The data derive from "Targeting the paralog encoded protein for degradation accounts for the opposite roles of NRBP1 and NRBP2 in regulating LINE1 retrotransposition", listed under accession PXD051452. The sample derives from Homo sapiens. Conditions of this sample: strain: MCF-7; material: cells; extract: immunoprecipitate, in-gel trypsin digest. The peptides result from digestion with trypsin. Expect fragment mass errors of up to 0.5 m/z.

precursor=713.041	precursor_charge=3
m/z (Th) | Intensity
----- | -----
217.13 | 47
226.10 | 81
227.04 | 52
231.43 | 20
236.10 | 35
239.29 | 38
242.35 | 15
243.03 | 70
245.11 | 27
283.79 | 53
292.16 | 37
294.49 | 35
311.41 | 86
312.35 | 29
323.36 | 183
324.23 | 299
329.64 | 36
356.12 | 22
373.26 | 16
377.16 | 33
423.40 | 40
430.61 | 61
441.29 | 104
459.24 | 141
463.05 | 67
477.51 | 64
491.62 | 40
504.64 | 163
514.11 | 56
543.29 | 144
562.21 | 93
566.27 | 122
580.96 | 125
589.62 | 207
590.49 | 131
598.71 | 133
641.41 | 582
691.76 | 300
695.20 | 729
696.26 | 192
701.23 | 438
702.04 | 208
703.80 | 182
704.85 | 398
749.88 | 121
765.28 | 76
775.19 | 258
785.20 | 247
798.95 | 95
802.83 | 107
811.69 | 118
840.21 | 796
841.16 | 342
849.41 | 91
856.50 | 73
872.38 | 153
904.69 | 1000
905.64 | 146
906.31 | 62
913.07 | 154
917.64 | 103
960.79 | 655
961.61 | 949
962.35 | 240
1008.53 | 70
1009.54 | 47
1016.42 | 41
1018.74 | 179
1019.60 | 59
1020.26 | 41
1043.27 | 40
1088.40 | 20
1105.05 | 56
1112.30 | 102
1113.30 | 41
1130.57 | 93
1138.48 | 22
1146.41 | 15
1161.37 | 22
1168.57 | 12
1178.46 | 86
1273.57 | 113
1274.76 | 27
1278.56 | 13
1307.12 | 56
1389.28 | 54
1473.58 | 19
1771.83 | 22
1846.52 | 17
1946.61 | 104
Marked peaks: y3 (423.40), y8++ (504.64), y10++ (589.62), y14++ (840.21), y15++ (904.69), y16++ (960.79), y16+++ (641.41), y17++ (1018.74), b2 (217.13), b4 (459.24), b10 (1130.57), b10++ (566.27), b4-H2O (441.29), a5 (562.21), b6-NH3 or y12-H2O++ (701.23), b15-NH3++ or b15-H2O++ (849.41)
Peptide call: TDLEMQIEGLKEE[Methyl]LAYLK (prob. 0.50) or TDLEMQIEGLKE[Methyl]ELAYLK (prob. 0.35)
Measured neutral mass: 2136.101 Da